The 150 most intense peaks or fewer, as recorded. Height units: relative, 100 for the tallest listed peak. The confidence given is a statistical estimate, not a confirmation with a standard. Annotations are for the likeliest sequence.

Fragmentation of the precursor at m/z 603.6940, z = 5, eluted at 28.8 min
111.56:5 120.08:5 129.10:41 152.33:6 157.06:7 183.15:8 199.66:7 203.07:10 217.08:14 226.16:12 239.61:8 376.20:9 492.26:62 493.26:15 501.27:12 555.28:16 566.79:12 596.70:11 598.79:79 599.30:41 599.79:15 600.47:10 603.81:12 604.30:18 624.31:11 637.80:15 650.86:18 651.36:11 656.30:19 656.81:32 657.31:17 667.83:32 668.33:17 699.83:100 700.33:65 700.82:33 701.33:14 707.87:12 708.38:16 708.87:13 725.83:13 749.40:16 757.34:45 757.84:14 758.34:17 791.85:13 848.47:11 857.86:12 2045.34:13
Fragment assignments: 492.26 (y4) | 749.40 (y6 +EK) | 848.47 (y7 +V) | 555.28 (y9^2+ +NM(ox)) | 598.79 (y10^2+ +S) | 656.30 (y11^2+ +D) | 699.83 (y12^2+ +S) | 757.34 (y13^2+ +D) | 226.16 (b2 +PK) | 650.86 (b12^2+) | 707.87 (b13^2+ +N) | 501.27 (b14^3+ +S) | 566.79 (y10-CH4SO^2+) | 624.31 (y11-CH4SO^2+) | 667.83 (y12-CH4SO^2+) | 791.85 (y14-H2O^2+) | 203.07 (internal-SD) | 217.08 (internal-SE) | 120.08 (F immonium) | 493.26 (y4 isotope) | 599.30 (y10^2+ isotope) | 599.79 (y10^2+ 2nd isotope) | 651.36 (b12^2+ isotope) | 668.33 (y12-CH4SO^2+ isotope) | 700.33 (y12^2+ isotope) | 700.82 (y12^2+ 2nd isotope) | 757.84 (y13^2+ isotope) | 758.34 (y13^2+ 2nd isotope)
Plausible peptides:
  PKSGFTKPIQSENSDSDSNM(ox)VEKPYGR, probable, 90%
Modifications: oxidation on M20; Formula: C127H200N36O47S; Error: +8.2 ppm; Explained intensity: 72%; From protein: Ankyrin repeat domain-containing protein 12 (ANKRD12, Q6UB98); Protein positions: 2-28; Observed mass: 3013.434 Da; Order not shown by the fragments: P1-K2, S3-E12, N19-M20, E22-K23, P24-R27

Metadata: This one is from Homo sapiens. For digestion, trypsin was used. Fragmentation was done with HCD.